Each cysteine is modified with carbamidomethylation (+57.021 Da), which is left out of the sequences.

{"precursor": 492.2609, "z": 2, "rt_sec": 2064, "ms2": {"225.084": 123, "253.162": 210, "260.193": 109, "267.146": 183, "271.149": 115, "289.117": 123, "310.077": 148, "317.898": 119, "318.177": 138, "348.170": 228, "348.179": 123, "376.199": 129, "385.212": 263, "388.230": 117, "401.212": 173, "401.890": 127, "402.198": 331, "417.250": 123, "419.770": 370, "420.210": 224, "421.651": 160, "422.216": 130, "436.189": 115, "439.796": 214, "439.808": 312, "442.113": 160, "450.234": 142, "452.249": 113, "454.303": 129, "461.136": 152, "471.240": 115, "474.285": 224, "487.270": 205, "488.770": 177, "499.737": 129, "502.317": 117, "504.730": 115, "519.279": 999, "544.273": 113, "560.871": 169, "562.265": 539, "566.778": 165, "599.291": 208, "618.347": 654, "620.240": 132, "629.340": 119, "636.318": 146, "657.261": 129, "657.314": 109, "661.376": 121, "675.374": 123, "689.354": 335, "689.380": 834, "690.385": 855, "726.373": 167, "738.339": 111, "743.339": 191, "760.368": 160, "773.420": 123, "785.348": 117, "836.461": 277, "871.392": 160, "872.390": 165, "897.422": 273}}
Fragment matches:
420.210  y4
519.279  y5 +V
618.347  y6 +V
689.380  y7 +A
836.461  y8 +F
402.198  y4-H2O
348.170  b3-H2O
267.146  a2
385.212  internal-AVVD
417.250  internal-FAVV
Assignment: FFAVVDTGK, probability 0.99
Mods: none; Elemental formula: C47H70N10O13; Precursor mass error: -5.2 ppm; Share of listed intensity explained: 30%; Backbone bonds with an ion: 5 of 8; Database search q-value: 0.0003; Protein match: TonB-dependent receptor (CCNA_00210, A0A0H3C4Q2); Species: Caulobacter vibrioides; Observed mass: 982.507 Da

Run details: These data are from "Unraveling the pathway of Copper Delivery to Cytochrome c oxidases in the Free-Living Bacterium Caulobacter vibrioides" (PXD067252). The material is from Caulobacter vibrioides NA1000. Recorded for this sample: strain: NA1000; material: whole cells. The peptides result from digestion with trypsin. Mass spectrometer: timsTOF Pro.